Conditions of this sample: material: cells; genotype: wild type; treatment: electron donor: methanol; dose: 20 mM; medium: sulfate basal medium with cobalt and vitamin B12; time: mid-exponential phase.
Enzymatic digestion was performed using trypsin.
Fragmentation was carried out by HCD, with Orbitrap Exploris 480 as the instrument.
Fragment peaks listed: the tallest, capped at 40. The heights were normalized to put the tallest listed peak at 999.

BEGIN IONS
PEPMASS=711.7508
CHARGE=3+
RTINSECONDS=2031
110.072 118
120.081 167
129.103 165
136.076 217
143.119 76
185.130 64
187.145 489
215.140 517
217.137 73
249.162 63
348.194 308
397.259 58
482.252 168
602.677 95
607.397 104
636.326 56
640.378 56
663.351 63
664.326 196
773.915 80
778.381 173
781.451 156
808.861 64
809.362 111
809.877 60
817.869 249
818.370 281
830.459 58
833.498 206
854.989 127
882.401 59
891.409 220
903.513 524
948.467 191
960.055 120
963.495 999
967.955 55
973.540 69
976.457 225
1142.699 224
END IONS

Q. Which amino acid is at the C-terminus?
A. K = lysine.

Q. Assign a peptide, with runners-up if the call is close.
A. TILPFGPQHPVLPEPLHLK (99%)

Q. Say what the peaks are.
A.
397.259 → y3+
607.397 → y5+
833.498 → y7+
1142.699 → y10+
640.378 → y11++
781.451 → y14++
854.989 → y15++
903.513 → y16++
602.677 → y16+++
960.055 → y17++
215.140 → b2+
129.103 → y1-H2O+
973.540 → b9-H2O+
187.145 → a2+
664.326 → int(PFGPQH)
110.072 → immonium H
120.081 → immonium F